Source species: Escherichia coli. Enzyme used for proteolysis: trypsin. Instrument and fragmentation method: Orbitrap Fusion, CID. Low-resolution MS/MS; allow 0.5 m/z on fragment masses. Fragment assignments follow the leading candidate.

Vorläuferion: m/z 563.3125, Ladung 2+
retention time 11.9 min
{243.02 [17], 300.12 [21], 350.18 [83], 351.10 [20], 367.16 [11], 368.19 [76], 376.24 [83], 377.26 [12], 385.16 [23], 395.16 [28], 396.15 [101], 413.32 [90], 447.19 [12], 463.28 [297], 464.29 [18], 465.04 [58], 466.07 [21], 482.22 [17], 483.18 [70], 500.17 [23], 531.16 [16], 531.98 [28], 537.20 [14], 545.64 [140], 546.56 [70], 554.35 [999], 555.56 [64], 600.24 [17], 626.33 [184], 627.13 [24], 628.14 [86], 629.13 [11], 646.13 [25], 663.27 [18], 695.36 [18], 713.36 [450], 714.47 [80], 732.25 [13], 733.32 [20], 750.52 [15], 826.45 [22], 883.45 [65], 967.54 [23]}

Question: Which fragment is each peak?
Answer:
554.35 parent-H2O 2+
713.36 y4
463.28 y2
626.33 y3
396.15 b4-NH3
413.32 b4
376.24 y1
714.47 y4 M+1
483.18 b5-NH3
883.45 y6
395.16 b4-H2O
627.13 y3 M+1
500.17 b5
385.16 a4
826.45 y5
300.12 b3
733.32 b7-NH3
464.29 y2 M+1
663.27 b6
695.36 y4-H2O
243.02 b2
482.22 b5-H2O
732.25 b7-H2O
377.26 y1 M+1

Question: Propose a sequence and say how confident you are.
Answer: QNGISYSK(tmt) - 99%

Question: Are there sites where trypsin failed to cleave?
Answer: Count: 0.

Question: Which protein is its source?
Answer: Large ribosomal subunit protein bL20 (rplT, P0A7L5), residues 71 to 78.